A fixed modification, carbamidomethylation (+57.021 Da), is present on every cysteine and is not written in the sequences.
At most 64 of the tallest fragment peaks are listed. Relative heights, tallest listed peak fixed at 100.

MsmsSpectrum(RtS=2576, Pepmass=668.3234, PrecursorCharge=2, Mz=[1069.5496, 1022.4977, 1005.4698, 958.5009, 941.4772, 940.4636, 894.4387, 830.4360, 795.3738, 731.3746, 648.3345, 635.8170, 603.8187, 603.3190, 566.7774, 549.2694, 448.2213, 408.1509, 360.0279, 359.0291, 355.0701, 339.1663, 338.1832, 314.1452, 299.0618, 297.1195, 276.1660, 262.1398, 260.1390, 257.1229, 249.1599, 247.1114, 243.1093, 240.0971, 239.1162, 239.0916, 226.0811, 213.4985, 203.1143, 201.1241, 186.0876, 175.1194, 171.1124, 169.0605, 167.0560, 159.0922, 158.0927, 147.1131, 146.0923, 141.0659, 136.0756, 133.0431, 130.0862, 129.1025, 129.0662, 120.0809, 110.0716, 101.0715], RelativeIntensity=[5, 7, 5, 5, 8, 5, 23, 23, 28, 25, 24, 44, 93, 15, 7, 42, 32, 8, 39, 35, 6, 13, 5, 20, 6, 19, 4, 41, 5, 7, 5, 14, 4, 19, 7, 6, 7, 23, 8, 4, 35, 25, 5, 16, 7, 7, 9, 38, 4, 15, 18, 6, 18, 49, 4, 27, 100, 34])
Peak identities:
129.1025 → y1-H2O
549.2694 → y4
262.1398 → y2
147.1131 → y1
186.0876 → b2
101.0715 → imm. Q
448.2213 → y3
795.3738 → y6
731.3746 → y6-CH4SO
648.3345 → y5
830.4360 → y7-CH4SO
894.4387 → y7
314.1452 → b3
297.1195 → b3-NH3
130.0862 → y1-NH3
169.0605 → b2-NH3
158.0927 → a2
1022.4977 → y8
566.7774 → y9-H2O++
159.0922 → imm. W
958.5009 → y8-CH4SO
1005.4698 → y8-NH3
Sequences that fit:
#1 ANQQVM(+15.99)VTWDK (0.99)
Molecular formula: C57H90N16O19S
Error: +2.5 ppm
Backbone bonds with an ion: 9 of 10
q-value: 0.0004
Organism: Dreissena polymorpha
Observed mass: 1334.632 Da

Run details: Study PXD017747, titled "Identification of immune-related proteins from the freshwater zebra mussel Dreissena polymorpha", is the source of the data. Sample origin: Dreissena polymorpha. Enzyme: trypsin. Instrument of acquisition: Q Exactive HF.